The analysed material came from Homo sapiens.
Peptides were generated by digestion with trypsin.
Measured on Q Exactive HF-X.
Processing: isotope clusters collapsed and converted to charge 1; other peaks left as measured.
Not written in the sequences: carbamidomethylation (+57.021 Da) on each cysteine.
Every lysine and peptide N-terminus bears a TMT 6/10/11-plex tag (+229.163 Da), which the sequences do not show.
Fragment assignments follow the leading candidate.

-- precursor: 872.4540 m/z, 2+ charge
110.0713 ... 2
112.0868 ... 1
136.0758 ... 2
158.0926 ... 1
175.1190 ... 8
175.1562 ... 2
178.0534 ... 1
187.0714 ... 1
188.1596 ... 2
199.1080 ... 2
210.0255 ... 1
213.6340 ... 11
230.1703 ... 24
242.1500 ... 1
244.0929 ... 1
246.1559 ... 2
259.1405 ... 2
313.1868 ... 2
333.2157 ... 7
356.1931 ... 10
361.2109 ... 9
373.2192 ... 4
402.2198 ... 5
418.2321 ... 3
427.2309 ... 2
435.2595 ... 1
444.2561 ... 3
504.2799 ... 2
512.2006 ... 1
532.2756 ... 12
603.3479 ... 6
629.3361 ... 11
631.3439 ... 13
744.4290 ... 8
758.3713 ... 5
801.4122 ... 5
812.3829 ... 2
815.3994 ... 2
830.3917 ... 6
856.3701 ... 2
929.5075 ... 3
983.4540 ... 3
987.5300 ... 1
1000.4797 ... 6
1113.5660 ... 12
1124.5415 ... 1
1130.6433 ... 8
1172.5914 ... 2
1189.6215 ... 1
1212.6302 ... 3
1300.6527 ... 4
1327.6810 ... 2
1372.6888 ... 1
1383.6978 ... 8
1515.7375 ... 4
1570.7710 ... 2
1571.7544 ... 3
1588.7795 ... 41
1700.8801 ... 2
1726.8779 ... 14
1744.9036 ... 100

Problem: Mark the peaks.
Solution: 175.12: y1 | 373.22: y3 | 444.26: y4 | 629.34: y6 | 815.40: y8 | 1000.48: y10 | 1113.57: y11 | 1212.63: y12 | 1383.70: y14 | 361.21: b1 | 418.23: b2 | 532.28: b3 | 631.34: b4 | 744.43: b5 | 929.51: b7 | 1172.59: b10 | 1300.65: b11 | 158.09: y1-17 | 259.14: y2-17 | 356.19: y3-17 | 427.23: y4-17 | 983.45: y10-17 | 333.22: a1 | 504.28: a3 | 603.35: a4 | 244.09: internal-GGE | 112.09: imm(R-17) | 230.17: whole tag

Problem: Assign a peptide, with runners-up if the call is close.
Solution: MGNVLQGGEGQAPTR
Estimated probability: 99%

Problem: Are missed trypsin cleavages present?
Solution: No.

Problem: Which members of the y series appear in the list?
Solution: y1, y3, y4, y6, y8, y10, y11, y12 and y14.

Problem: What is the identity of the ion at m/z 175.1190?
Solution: That's y1 at m/z 175.1190, in other words the last residue (R), charge 1+.

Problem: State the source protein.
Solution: Acetyl-CoA acetyltransferase, mitochondrial (ACAT1, P24752), residues 91 to 105.